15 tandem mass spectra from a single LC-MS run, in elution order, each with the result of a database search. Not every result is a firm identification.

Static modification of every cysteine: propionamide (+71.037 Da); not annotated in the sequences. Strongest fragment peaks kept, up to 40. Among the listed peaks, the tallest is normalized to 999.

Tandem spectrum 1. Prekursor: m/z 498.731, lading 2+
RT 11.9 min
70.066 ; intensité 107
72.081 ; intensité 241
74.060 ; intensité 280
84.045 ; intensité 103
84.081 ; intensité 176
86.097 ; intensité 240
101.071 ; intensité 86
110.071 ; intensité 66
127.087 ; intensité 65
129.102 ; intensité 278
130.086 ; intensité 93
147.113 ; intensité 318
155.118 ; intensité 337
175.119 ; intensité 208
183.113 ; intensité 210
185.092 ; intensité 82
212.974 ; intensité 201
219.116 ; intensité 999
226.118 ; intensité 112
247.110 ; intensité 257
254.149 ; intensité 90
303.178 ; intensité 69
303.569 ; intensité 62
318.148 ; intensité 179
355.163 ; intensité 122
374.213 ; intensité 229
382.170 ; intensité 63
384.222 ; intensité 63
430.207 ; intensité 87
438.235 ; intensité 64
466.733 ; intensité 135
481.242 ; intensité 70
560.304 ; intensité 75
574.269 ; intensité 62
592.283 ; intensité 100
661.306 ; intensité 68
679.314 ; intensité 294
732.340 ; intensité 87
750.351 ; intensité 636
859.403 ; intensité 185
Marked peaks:
  175.119 y1 +R
  303.178 y2 +Q
  374.213 y3 +A
  592.283 y4 +W[Dioxidation]
  679.314 y5 +S
  750.351 y6 +A
  247.110 b2 +M[Oxidation]V
  318.148 b3 +A
  574.269 y4-H2O
  661.306 y5-H2O
  732.340 y6-H2O
  183.113 b2-CH4SO
  254.149 b3-CH4SO
  219.116 a2
  466.733 precursor-CH4SO++
  72.081 imm V
  84.045 imm Q-NH3
  101.071 imm Q
Putative peptide: M[Oxidation]VASW[Dioxidation]AQR
ID confidence: probable
Formula: C41H65N13O14S
Theoretical neutral mass: 995.4495 Da
Share of listed intensity explained: 56%

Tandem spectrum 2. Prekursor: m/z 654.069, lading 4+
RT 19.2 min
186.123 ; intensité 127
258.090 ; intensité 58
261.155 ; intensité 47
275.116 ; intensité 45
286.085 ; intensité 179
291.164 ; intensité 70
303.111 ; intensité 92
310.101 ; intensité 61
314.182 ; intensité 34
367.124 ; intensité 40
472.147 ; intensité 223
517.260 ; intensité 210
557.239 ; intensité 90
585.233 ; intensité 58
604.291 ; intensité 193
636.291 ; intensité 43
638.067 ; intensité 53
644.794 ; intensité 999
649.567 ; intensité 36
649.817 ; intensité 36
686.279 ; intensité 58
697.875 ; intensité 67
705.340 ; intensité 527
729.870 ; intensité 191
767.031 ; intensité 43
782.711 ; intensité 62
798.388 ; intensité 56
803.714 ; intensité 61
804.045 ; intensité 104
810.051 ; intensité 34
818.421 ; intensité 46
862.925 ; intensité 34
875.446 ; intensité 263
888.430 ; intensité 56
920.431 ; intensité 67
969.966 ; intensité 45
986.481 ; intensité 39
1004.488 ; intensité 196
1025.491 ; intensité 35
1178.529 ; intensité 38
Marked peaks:
  261.155 y2 +NK
  729.870 y12++
  798.388 y13++ +H
  862.925 y14++ +E
  920.431 y15++ +D
  969.966 y16++ +V
  767.031 y19+++ +TMQ
  186.123 b2 +GK
  314.182 b3 +Q
  888.430 b8
  697.875 y12-CH4SO++
  1025.491 y17-NH3++
  649.567 precursor-NH3++++
  649.817 precursor-NH3++++ M+1
Putative peptide: GKQTMQVDEHPRPQTTM[Oxidation]EQLNK as its M+1 isotope
ID confidence: probable
Formula: C107H178N34O38S2
Theoretical neutral mass: 2611.2483 Da
Share of listed intensity explained: 19%

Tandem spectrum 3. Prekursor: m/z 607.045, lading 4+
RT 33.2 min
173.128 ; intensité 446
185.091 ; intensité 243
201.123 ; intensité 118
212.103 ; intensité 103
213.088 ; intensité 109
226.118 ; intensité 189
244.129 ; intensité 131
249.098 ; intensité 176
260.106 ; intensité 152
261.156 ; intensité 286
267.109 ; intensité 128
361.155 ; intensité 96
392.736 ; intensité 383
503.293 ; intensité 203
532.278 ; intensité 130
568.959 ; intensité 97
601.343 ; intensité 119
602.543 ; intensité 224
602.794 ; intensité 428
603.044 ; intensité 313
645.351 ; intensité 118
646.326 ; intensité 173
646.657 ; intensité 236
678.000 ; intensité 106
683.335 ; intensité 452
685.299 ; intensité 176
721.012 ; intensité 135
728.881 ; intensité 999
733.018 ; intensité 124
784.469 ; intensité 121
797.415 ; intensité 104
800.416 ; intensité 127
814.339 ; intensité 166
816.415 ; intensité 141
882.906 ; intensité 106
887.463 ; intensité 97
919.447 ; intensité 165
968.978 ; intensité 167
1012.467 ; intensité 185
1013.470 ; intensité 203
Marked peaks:
  261.156 y2 +NK
  645.351 y5 +E[Methyl]QL
  728.881 y12++
  797.415 y13++ +H
  919.447 y15++ +DE
  968.978 y16++ +V
  646.326 y16+++
  361.155 b3 +QTM
  244.129 y2-NH3
  212.103 b2-H2O
  213.088 b2-NH3
  685.299 b6-H2O
  814.339 b7-H2O
  602.543 precursor-H2O++++
  602.794 precursor-NH3++++
  226.118 internal PQ
  249.098 internal EH-H2O
  260.106 internal MQ
  267.109 internal EH
  603.044 precursor-NH3++++ M+1
  646.657 y16+++ M+1
Putative peptide: QTMQVDEHPRPQTTME[Methyl]QLNK
ID confidence: unlikely

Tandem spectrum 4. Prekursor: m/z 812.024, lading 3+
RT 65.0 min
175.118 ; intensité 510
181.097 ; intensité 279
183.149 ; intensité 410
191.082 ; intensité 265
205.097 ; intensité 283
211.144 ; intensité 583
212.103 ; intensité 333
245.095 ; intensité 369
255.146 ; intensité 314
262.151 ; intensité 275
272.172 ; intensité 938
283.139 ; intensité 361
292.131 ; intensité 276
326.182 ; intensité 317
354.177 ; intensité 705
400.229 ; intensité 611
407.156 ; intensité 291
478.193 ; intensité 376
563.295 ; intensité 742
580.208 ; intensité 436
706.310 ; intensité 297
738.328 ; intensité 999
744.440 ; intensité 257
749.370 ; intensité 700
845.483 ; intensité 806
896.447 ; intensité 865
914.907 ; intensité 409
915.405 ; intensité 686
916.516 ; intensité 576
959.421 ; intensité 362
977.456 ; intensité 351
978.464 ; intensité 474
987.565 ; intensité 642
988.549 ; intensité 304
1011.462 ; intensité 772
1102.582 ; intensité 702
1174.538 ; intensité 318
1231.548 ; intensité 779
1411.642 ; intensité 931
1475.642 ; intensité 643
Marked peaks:
  175.118 y1 +R
  272.172 y2 +P
  400.229 y3 +Q
  563.295 y4 +Y
  749.370 y5 +W
  896.447 y6 +F
  1011.462 y7 +D
  1174.538 y8 +Y
  1231.548 y9 +G
  1475.642 y11 +PM[Oxidation]
  738.328 y11++
  914.907 y16++
  478.193 b4
  959.421 b10
  255.146 y2-NH3
  1411.642 y11-CH4SO
  212.103 internal PGG
  245.095 internal PM[Oxidation]
  283.139 internal QPG
  292.131 internal TW[Trp->Kynurenin]
  354.177 internal PGGAA
  580.208 internal PM[Oxidation]GYD
  915.405 y16++ M+1
Putative peptide: GTW[Trp->Kynurenin]EQPGGAAPM[Oxidation]GYDFWYQPR
ID confidence: probable
Formula: C111H148N28O33S
Theoretical neutral mass: 2433.0484 Da
Share of listed intensity explained: 65%

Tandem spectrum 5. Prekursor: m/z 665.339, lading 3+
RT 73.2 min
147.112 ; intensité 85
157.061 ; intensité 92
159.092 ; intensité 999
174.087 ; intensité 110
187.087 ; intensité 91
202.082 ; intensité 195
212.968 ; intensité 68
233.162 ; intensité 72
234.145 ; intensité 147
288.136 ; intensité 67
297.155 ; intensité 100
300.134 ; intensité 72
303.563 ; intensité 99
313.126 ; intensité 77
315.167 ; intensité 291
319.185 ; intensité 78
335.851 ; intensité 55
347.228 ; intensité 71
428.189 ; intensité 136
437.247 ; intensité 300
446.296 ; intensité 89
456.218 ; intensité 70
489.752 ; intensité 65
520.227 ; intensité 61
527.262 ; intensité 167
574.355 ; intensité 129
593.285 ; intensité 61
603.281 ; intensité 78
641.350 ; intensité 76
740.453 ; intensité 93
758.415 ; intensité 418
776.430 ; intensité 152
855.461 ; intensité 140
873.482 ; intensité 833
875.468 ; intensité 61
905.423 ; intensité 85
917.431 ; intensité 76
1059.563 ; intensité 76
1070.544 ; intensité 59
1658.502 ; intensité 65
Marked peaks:
  147.112 y1 +K
  234.145 y2 +S
  347.228 y3 +L
  446.296 y4 +V
  574.355 y5 +Q
  776.430 y6 +W[Oxidation]
  873.482 y7 +P
  437.247 y7++
  1059.563 y8 +W
  202.082 b2 +NS
  315.167 b3 +L
  758.415 y6-H2O
  297.155 b3-H2O
  917.431 b9-H2O
  174.087 a2
  288.136 internal TW
  300.134 internal PW[Oxidation]
  527.262 internal PW[Oxidation]QV
  159.092 imm W
Putative peptide: NSLFGSVETWPW[Oxidation]QVLSK
ID confidence: likely

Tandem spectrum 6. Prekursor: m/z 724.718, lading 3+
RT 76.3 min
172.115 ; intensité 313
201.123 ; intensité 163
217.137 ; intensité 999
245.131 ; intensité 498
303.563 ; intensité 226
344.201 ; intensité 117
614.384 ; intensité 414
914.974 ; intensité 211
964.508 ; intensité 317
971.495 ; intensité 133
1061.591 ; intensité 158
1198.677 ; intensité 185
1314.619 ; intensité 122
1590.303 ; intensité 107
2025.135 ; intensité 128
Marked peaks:
  614.384 y6
  1061.591 y10
  1198.677 y11 +H
  914.974 y17++
  964.508 y18++ +V
  245.131 b2 +ML
  344.201 b3 +V
  217.137 a2
  201.123 internal SL
Putative peptide: MLVSSEDVLHSW[Trp->Kynurenin]AVPSLGLK
ID confidence: unlikely

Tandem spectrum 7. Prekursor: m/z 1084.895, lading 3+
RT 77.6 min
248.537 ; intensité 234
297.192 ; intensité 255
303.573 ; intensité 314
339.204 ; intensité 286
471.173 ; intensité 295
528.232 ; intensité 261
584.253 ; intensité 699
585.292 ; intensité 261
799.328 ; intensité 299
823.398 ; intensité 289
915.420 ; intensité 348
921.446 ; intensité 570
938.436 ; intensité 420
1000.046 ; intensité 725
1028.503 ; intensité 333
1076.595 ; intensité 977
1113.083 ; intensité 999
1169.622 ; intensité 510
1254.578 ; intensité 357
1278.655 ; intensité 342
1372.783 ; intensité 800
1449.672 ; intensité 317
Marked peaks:
  1076.595 y9
  1372.783 y12 +PAK
  1000.046 y18++
  1113.083 y20++ +PE
  1169.622 y21++ +L
  1278.655 y22++ +W[Dioxidation]
  584.253 b5
  915.420 b7 +IW[Dioxidation]
  1028.503 b8 +L
  1254.578 b10 +PE
  297.192 internal PAK
Putative peptide: IPEDEIW[Dioxidation]LPEPESVDVPAKPITTTFLQR
ID confidence: possible

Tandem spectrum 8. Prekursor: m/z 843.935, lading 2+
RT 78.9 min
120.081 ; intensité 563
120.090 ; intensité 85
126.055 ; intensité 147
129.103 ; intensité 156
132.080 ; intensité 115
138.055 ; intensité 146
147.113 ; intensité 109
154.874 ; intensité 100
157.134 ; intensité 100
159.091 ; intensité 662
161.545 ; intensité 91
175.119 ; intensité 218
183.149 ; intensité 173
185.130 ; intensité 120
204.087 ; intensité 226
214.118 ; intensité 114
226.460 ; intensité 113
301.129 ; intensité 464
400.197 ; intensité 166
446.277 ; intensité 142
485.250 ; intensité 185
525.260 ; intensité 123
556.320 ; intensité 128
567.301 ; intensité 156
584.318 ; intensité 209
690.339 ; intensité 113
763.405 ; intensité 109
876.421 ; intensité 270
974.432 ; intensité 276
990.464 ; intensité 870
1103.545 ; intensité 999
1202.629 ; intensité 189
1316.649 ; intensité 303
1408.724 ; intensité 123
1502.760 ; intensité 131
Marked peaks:
  175.119 y1 +R
  446.277 y4 +VTA
  690.339 y6 +EN[Deamidated]
  876.421 y7 +W
  990.464 y8 +N
  1103.545 y9 +I
  1202.629 y10 +V
  1316.649 y11 +N
  1502.760 y12 +W
  185.130 b2 +AI
  485.250 b4 +WN
  584.318 b5 +V
  567.301 b5-NH3
  157.134 a2
  556.320 a5
  214.118 internal NV
  301.129 internal WN
  400.197 internal WNV
  159.091 imm W
Putative peptide: AIWNVINWEN[Deamidated]VTAR
ID confidence: confident
Formula: C77H115N21O22
Theoretical neutral mass: 1685.8526 Da
Share of listed intensity explained: 68%

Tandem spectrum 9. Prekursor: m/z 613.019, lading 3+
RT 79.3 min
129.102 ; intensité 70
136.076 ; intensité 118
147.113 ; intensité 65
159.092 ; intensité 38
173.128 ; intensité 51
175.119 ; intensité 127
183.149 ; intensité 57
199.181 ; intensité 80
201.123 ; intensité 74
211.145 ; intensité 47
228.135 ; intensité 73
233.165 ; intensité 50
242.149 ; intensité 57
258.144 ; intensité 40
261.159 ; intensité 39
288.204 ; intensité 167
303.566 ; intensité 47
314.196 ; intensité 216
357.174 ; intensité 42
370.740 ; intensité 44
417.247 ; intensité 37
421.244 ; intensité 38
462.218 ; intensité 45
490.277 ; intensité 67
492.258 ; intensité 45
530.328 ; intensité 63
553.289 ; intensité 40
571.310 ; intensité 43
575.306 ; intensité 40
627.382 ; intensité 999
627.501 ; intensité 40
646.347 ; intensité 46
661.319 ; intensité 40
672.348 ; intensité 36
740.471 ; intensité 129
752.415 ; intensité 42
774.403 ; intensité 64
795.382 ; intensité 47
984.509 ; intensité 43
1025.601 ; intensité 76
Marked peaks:
  175.119 y1 +R
  288.204 y2 +I
  417.247 y3 +E
  530.328 y4 +L
  627.382 y5 +P
  314.196 y5++
  740.471 y6 +I
  370.740 y6++
  1025.601 y9 +DGL
  357.174 b3 +[Formyl]-VQT
  571.310 b5 +LT
  984.509 b9
  553.289 b5-H2O
  228.135 a2
  183.149 internal IP-CO
  211.145 internal IP
  242.149 internal LQ
Putative peptide: [Formyl]-VQTLTLQDGLIPLEIR
ID confidence: likely
Other candidates: VQT[Formyl]LTLQDGLIPLEIR, unlikely

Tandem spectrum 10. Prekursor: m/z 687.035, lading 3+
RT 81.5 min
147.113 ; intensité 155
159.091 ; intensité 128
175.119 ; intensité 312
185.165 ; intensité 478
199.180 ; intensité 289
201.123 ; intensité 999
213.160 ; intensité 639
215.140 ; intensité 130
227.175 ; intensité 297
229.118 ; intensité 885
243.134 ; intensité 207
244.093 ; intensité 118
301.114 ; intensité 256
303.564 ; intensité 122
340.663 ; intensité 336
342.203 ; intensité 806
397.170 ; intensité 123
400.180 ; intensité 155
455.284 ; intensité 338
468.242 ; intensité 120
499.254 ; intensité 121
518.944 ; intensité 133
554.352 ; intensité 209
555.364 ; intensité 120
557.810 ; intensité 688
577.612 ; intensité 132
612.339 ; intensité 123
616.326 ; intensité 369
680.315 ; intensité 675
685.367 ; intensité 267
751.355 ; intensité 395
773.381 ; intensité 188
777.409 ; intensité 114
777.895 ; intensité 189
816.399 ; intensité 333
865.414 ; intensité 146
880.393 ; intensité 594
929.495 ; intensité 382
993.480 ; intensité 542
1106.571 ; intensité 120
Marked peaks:
  175.119 y1 +R
  680.315 y5
  340.663 y5++
  751.355 y6 +A
  880.393 y7 +E
  993.480 y8 +I
  1106.571 y9 +I
  229.118 b2 +DI
  342.203 b3 +L
  455.284 b4 +I
  554.352 b5 +V
  816.399 y7-CH4SO
  201.123 a2
  185.165 internal IV-CO
  199.180 internal IL-CO
  213.160 internal IV
  215.140 internal EI-CO
  227.175 internal IL
  243.134 internal EI
  244.093 internal NE
  301.114 internal GNE
  400.180 internal VGNE
  159.091 imm W
Putative peptide: DILIVVGNEIIEAPM[Oxidation]AW[Trp->Kynurenin]R
ID confidence: probable
Formula: C92H151N23O28S
Theoretical neutral mass: 2058.0820 Da
Share of listed intensity explained: 73%

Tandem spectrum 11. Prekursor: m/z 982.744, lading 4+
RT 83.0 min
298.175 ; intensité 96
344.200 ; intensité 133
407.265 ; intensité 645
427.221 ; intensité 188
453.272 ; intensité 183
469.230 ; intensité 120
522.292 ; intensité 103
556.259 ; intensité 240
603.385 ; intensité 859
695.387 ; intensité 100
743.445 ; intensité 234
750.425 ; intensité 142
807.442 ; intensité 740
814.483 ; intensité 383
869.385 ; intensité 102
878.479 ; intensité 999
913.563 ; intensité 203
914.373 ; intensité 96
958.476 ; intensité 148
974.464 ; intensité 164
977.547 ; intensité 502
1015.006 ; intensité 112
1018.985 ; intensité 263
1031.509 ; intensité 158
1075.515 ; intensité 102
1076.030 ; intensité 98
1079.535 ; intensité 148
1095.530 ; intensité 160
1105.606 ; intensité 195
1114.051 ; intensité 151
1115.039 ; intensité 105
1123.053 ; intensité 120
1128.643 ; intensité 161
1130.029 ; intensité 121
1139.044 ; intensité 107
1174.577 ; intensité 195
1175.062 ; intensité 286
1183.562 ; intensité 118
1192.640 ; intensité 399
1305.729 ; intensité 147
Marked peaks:
  407.265 y3 +FLK
  603.385 y5 +PV
  750.425 y6 +M[Oxidation]
  807.442 y7 +G
  878.479 y8 +A
  977.547 y9 +V
  1105.606 y10 +Q
  1192.640 y11 +S
  1305.729 y12 +L
  298.175 b3 +SPL
  427.221 b4 +E
  556.259 b5 +E
  1018.985 b18++
  1183.562 b21++ +LES
  743.445 y7-CH4SO
  814.483 y8-CH4SO
  1128.643 y11-CH4SO
  453.272 internal PLLE
  469.230 internal PLEE
Putative peptide: SPLEECAEGEPFH[Oxidation]IVTPLLESWALSQVAGM[Oxidation]PVFLK
ID confidence: unlikely
Other candidates: SPLEECAEGEP[Oxidation]FHIVTPLLESWALSQVAGM[Oxidation]PVFLK, unlikely; SPLEECAEGEPFHIVTP[Oxidation]LLESWALSQVAGM[Oxidation]PVFLK, unlikely; SPLEECAEGEPFHIVTPLLESW[Oxidation]ALSQVAGM[Oxidation]PVFLK, unlikely

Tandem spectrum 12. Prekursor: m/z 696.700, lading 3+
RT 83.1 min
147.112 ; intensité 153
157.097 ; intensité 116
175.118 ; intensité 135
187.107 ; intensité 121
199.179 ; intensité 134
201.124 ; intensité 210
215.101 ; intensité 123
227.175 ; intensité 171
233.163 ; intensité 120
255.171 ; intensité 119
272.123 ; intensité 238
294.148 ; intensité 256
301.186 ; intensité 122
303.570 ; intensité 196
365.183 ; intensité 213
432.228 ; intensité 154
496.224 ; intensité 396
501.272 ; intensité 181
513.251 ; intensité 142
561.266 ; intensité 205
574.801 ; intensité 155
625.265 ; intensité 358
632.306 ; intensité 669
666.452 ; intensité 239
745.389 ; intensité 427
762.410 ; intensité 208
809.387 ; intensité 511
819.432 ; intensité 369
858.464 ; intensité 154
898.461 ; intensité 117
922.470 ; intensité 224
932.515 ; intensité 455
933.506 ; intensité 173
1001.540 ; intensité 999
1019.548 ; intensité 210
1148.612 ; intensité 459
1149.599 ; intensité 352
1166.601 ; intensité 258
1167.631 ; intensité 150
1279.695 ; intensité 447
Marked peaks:
  147.112 y1 +K
  294.148 y2 +M[Oxidation]
  365.183 y3 +A
  496.224 y4 +M
  625.265 y5 +E
  809.387 y7 +LA
  922.470 y8 +L
  255.171 b2 +[Formyl]-LL
  762.410 b6
  819.432 b7 +G
  932.515 b8 +I
  1019.548 b9 +S
  1279.695 b11 +FL
  301.186 y3-CH4SO
  432.228 y4-CH4SO
  561.266 y5-CH4SO
  632.306 y6-CH4SO
  745.389 b6-NH3
  1001.540 b9-H2O
  501.272 b9-H2O++
  1148.612 b10-H2O
  1149.599 b10-NH3
  574.801 b10-H2O++
  227.175 a2
  201.124 internal IS
Putative peptide: [Formyl]-LLIEHQGISFLLAEMAM[Oxidation]K
ID confidence: likely

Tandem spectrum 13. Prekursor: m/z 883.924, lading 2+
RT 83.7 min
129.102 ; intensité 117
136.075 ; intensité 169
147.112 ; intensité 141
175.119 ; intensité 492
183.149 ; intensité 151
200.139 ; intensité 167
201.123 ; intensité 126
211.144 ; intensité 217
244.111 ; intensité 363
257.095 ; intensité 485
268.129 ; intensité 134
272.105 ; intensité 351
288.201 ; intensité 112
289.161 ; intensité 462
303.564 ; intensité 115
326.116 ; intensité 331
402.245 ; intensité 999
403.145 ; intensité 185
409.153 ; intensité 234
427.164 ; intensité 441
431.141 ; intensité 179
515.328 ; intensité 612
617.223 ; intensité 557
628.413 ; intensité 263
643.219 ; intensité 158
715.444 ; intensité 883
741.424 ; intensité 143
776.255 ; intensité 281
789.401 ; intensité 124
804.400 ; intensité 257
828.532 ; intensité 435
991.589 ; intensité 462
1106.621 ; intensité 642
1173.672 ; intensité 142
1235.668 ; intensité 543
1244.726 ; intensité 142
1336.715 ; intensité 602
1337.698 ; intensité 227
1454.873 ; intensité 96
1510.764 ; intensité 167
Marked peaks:
  175.119 y1 +R
  289.161 y2 +N
  402.245 y3 +L
  515.328 y4 +I
  628.413 y5 +L
  715.444 y6 +S
  828.532 y7 +L
  991.589 y8 +Y
  1106.621 y9 +D
  1235.668 y10 +E
  1336.715 y11 +T
  1510.764 y12 +C
  804.400 y13++ +P
  257.095 b2 +[Formyl]-MP
  431.141 b3 +C
  776.255 b6 +TED
  643.219 b5-H2O
  403.145 a3
  201.123 internal LS
  244.111 internal PC-CO
  272.105 internal PC
  617.223 internal PCTED
  136.075 imm Y
Putative peptide: [Formyl]-MPCTEDYLSLILNR
ID confidence: likely

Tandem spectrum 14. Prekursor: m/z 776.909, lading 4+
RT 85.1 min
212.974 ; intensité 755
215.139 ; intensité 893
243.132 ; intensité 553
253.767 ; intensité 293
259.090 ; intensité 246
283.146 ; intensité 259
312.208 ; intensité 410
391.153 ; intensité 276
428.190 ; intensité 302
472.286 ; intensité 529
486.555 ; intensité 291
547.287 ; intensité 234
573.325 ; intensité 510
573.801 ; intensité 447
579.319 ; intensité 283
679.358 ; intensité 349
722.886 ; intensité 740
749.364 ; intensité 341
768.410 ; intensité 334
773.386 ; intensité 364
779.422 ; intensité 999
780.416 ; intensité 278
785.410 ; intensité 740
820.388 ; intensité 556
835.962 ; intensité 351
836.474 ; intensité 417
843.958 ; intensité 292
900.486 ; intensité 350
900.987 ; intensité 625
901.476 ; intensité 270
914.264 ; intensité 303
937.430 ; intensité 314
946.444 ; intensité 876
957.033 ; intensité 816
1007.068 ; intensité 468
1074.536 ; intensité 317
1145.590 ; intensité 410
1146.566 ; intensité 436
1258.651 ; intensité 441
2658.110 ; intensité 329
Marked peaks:
  472.286 y4
  573.325 y5 +T
  946.444 y8 +DEE
  1074.536 y9 +K
  1145.590 y10 +A
  1258.651 y11 +L
  679.358 y12++ +V
  722.886 y13++ +S
  779.422 y14++ +L
  835.962 y15++ +I
  900.486 y16++ +E
  957.033 y17++ +L
  901.476 y24+++
  243.132 b2 +EI
  215.139 a2
  259.090 internal EE
  900.987 y16++ M+1
Putative peptide: EIASTLMESEVLEILSVLAKDEETPVTR as its M+2 isotope
ID confidence: confident
Formula: C134H228N32O49S
Theoretical neutral mass: 3101.6054 Da
Share of listed intensity explained: 52%

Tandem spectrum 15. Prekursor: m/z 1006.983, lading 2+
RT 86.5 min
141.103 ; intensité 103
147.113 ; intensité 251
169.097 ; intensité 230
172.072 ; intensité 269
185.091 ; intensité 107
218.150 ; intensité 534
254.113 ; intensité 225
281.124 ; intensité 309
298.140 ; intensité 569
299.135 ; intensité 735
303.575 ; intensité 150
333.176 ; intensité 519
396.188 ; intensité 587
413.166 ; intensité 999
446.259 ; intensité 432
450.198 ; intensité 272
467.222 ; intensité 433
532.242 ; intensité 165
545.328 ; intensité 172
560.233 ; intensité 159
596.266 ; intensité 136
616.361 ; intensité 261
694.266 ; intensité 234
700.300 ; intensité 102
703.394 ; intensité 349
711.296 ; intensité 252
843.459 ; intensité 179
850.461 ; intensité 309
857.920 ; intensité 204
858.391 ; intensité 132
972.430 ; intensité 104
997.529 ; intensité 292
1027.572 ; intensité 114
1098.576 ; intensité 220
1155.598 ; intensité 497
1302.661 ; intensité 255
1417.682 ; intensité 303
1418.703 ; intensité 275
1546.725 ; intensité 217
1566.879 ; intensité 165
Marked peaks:
  147.113 y1 +K
  218.150 y2 +A
  333.176 y3 +D
  446.259 y4 +I
  545.328 y5 +V
  616.361 y6 +A
  703.394 y7 +S
  850.461 y8 +F
  997.529 y9 +F
  1098.576 y10 +T
  1155.598 y11 +G
  1302.661 y12 +F
  1417.682 y13 +D
  1546.725 y14 +E
  857.920 y16++ +PA
  185.091 b2 +[Formyl]-VG
  299.135 b3 +N
  396.188 b4 +P
  467.222 b5 +A
  596.266 b6 +E
  711.296 b7 +D
  281.124 b3-H2O
  450.198 b5-NH3
  694.266 b7-NH3
  141.103 internal PA-CO
  169.097 internal PA
  172.072 internal GN
  298.140 internal PAE
  413.166 internal PAED
  560.233 internal PAEDF
Putative peptide: [Formyl]-VGNPAEDFGTFFSAVIDAK
ID confidence: probable
Formula: C92H133N21O30
Theoretical neutral mass: 2011.9527 Da
Share of listed intensity explained: 86%

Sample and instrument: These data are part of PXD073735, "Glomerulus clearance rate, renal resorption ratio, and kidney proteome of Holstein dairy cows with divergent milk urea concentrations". The specimen is from Bos taurus. Recorded for this sample: strain: German Holstein; material: kidney cortex and medulla; medium: total mixed ration, 15% crude protein. For digestion, trypsin was used. Spectra from Q Exactive HF.